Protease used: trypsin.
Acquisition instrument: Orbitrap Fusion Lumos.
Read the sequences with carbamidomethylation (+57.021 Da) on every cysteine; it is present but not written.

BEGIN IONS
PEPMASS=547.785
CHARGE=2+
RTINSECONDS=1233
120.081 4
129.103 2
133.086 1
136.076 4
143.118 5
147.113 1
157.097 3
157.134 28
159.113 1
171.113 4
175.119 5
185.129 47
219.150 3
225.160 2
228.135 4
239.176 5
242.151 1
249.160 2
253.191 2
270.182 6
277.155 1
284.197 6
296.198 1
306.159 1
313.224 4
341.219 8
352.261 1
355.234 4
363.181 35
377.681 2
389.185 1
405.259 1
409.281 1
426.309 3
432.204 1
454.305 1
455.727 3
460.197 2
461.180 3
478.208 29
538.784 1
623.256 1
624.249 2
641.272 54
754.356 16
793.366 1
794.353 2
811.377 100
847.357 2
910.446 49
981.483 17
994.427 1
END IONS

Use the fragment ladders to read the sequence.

Given a precursor m/z of 547.785 and a charge of 2+, the neutral mass equals 1093.555 Da.

y ladder, starting at 19.018 for water plus a proton, read from the C-terminus:
y1 175.119: +156.101 = R
y2 306.159: +131.040 = M
y3 363.181: +57.022 = G
y4 478.208: +115.027 = D
y5 641.272: +163.064 = Y
y6 754.356: +113.084 = L/I
y7 811.377: +57.021 = G
y8 910.446: +99.069 = V
y9 981.483: +71.037 = A
The last y ion falls 113.08 short of MH+, which corresponds to L/I

b ions: N-terminus first, starting mass one proton (1.007):
b2 185.129: +184.122 = a gap, perhaps A + L/I
b3 284.197: +99.068 = V
b4 341.219: +57.022 = G
b5 454.305: +113.086 = L/I

The spectrum is assigned to LAVGLYDGMR, calculated mass 1093.559 Da. The steps do not tell L from I, so the letters chosen there are not shown by the ladders.

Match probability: 0.99
Assigned peaks:
| m/z | ion |
|---|---|
| 129.103 | int(VG-CO) |
| 136.076 | immonium Y |
| 143.118 | int(AV-CO) |
| 157.097 | int(VG) |
| 157.134 | a2 |
| 171.113 | int(AV) |
| 175.119 | y1 |
| 185.129 | b2 |
| 228.135 | int(AVG) |
| 249.160 | int(LY-CO) |
| 270.182 | int(VGL) |
| 277.155 | int(LY) |
| 284.197 | b3 |
| 306.159 | y2 |
| 313.224 | a4 |
| 341.219 | b4 |
| 363.181 | y3 |
| 377.681 | y6++ |
| 426.309 | a5 |
| 454.305 | b5 |
| 455.727 | y8++ |
| 460.197 | y4-H2O |
| 461.180 | y4-NH3 |
| 478.208 | y4 |
| 538.784 | parent-H2O++ |
| 623.256 | y5-H2O |
| 624.249 | y5-NH3 |
| 641.272 | y5 |
| 754.356 | y6 |
| 793.366 | y7-H2O |
| 794.353 | y7-NH3 |
| 811.377 | y7 |
| 910.446 | y8 |
| 981.483 | y9 |